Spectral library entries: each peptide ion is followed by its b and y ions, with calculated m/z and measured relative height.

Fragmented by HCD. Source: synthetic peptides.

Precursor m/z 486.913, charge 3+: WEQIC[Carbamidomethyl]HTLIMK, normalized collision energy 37
(147.113 : 999) "y1"
(278.153 : 990) "y2"
(316.129 : 166) "b2"
(371.718 : 36) "y6++"
(391.237 : 235) "y3"
(444.188 : 26) "b3"
(451.733 : 129) "y7++"
(504.321 : 152) "y4"
(508.275 : 32) "y8++"
(605.369 : 284) "y5"
(742.428 : 272) "y6"
(902.459 : 277) "y7"
(1015.543 : 115) "y8"

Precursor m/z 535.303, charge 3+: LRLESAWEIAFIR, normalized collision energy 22
(175.119 : 52) "y1"
(253.658 : 32) "y4++"
(288.203 : 122) "y2"
(310.200 : 167) "y5++"
(335.698 : 24) "b6++"
(374.721 : 37) "y6++"
(428.737 : 263) "b7++"
(435.271 : 533) "y3"
(467.761 : 175) "y7++"
(493.259 : 558) "b8++"
(506.309 : 999) "y4"
(512.319 : 32) "b4"
(549.801 : 244) "b9++"
(585.319 : 102) "b10++"
(599.351 : 48) "b5"
(619.393 : 733) "y5"
(658.854 : 11) "b11++"
(670.388 : 595) "b6"
(748.435 : 410) "y6"
(856.468 : 392) "b7"
(934.515 : 50) "y7"
(985.510 : 715) "b8"
(1098.594 : 23) "b9"

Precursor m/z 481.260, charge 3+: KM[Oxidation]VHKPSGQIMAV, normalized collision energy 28
(118.086 : 522) "y1"
(189.123 : 572) "y2"
(276.138 : 17) "b2"
(320.164 : 30) "y3"
(320.684 : 12) "b5++"
(375.206 : 57) "b3"
(412.726 : 10) "b7++"
(505.266 : 253) "b9++"
(512.265 : 88) "b4"
(561.307 : 10) "y5"
(561.808 : 999) "b10++"
(583.821 : 21) "y11++"
(618.328 : 36) "y6"
(627.328 : 994) "b11++"
(640.360 : 50) "b5"
(662.847 : 859) "b12++"
(1009.525 : 9) "b9"
(1122.609 : 10) "b10"

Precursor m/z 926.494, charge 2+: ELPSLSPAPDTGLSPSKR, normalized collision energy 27
(175.119 : 32) "y1"
(243.134 : 35) "b2"
(340.187 : 17) "b3"
(427.219 : 33) "b4"
(487.299 : 40) "y4"
(529.285 : 30) "y10++"
(540.303 : 42) "b5"
(564.804 : 7) "y11++"
(574.331 : 33) "y5"
(613.330 : 105) "y12++"
(627.335 : 107) "b6"
(656.846 : 87) "y13++"
(687.415 : 6) "y6"
(713.388 : 42) "y14++"
(744.436 : 19) "y7"
(756.904 : 10) "y15++"
(795.425 : 26) "b8"
(805.431 : 999) "y16++"
(845.484 : 103) "y8"
(861.973 : 53) "y17++"
(1007.504 : 15) "b10"
(1057.564 : 151) "y10"
(1108.552 : 7) "b11"
(1128.601 : 30) "y11"
(1225.654 : 524) "y12"
(1278.658 : 10) "b13"
(1312.686 : 230) "y13"
(1365.690 : 7) "b14"
(1425.770 : 22) "y14"
(1512.802 : 25) "y15"
(1609.854 : 29) "y16"

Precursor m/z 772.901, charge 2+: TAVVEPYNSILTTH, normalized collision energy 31
(156.077 : 129) "y1"
(173.092 : 699) "b2"
(257.124 : 54) "y2"
(272.160 : 999) "b3"
(358.172 : 129) "y3"
(371.229 : 260) "b4"
(471.256 : 229) "y4"
(500.271 : 97) "b5"
(523.269 : 217) "y9++"
(584.340 : 42) "y5"
(587.791 : 15) "y10++"
(671.372 : 101) "y6"
(785.415 : 103) "y7"
(948.479 : 57) "y8"
(1045.531 : 826) "y9"
(1174.574 : 268) "y10"
(1273.642 : 211) "y11"
(1372.711 : 22) "y12"

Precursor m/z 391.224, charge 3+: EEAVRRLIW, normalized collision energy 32
(205.097 : 243) "y1"
(259.092 : 12) "b2"
(318.181 : 27) "y2"
(371.204 : 28) "b6++"
(372.237 : 92) "y5++"
(421.772 : 143) "y6++"
(427.746 : 30) "b7++"
(457.290 : 999) "y7++"
(484.288 : 144) "b8++"
(521.811 : 363) "y8++"
(587.366 : 41) "y4"